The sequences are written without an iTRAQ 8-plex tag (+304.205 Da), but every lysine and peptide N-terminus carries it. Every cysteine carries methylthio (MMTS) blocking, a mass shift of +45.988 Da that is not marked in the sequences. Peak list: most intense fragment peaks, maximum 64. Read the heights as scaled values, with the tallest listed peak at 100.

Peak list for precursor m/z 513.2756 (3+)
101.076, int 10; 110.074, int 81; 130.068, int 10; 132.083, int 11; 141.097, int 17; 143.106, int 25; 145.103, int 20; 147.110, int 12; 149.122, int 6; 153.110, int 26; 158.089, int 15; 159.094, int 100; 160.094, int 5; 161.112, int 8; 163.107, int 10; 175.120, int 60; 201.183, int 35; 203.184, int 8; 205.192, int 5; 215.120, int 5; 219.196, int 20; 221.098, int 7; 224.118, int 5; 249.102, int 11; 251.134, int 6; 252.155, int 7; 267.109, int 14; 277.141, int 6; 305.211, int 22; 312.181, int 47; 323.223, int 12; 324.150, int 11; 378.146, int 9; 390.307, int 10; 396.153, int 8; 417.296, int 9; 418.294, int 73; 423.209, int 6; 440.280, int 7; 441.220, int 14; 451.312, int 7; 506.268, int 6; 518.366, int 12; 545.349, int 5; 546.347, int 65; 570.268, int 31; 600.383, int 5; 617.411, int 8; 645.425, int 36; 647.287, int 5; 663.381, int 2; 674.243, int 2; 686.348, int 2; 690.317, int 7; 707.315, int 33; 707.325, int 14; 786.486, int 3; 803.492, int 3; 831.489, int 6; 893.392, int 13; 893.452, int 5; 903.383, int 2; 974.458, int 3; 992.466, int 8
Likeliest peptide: IQVWHEEHR, high
Modifications: only the fixed ones | Chemical formula: C62[13C]7H104N21[15N]O18 | Explained intensity: 60% | Cleavages seen: 8 of 8 | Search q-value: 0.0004 | Protein: Moesin (MSN, P26038) | Residues: 172-180 | Precursor neutral mass: 1536.805 Da
Interpreted peaks:
101.076, int 10 [unassigned]; 110.074, int 81 [immonium H]; 130.068, int 10 [unassigned]; 132.083, int 11 [unassigned]; 141.097, int 17 [unassigned]; 143.106, int 25 [unassigned]; 145.103, int 20 [unassigned]; 147.110, int 12 [unassigned]; 149.122, int 6 [unassigned]; 153.110, int 26 [unassigned]; 158.089, int 15 [y1-NH3+]; 159.094, int 100 [immonium W]; 160.094, int 5 [unassigned]; 161.112, int 8 [unassigned]; 163.107, int 10 [unassigned]; 175.120, int 60 [y1+]; 201.183, int 35 [unassigned]; 203.184, int 8 [unassigned]; 205.192, int 5 [unassigned]; 215.120, int 5 [unassigned]; 219.196, int 20 [unassigned]; 221.098, int 7 [unassigned]; 224.118, int 5 [unassigned]; 249.102, int 11 [unassigned]; 251.134, int 6 [unassigned]; 252.155, int 7 [unassigned]; 267.109, int 14 [internal HE]; 277.141, int 6 [unassigned]; 305.211, int 22 [intact tag]; 312.181, int 47 [y2+]; 323.223, int 12 [unassigned]; 324.150, int 11 [unassigned]; 378.146, int 9 [unassigned]; 390.307, int 10 [a1+]; 396.153, int 8 [internal HEE]; 417.296, int 9 [unassigned]; 418.294, int 73 [b1+]; 423.209, int 6 [y3-H2O+]; 440.280, int 7 [unassigned]; 441.220, int 14 [y3+]; 451.312, int 7 [unassigned]; 506.268, int 6 [unassigned]; 518.366, int 12 [a2+]; 545.349, int 5 [unassigned]; 546.347, int 65 [b2+]; 570.268, int 31 [y4+]; 600.383, int 5 [unassigned]; 617.411, int 8 [unassigned]; 645.425, int 36 [b3+]; 647.287, int 5 [unassigned]; 663.381, int 2 [unassigned]; 674.243, int 2 [unassigned]; 686.348, int 2 [unassigned]; 690.317, int 7 [unassigned]; 707.315, int 33 [unassigned]; 707.325, int 14 [y5+]; 786.486, int 3 [unassigned]; 803.492, int 3 [unassigned]; 831.489, int 6 [b4+]; 893.392, int 13 [y6+]; 893.452, int 5 [unassigned]; 903.383, int 2 [unassigned]; 974.458, int 3 [y7-H2O+]; 992.466, int 8 [y7+]

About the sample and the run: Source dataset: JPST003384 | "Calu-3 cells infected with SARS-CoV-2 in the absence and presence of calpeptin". Source species: Homo sapiens. Recorded for this sample: strain: Calu-3; material: cells. Cleaved with trypsin. Data acquired on TripleTOF 5600.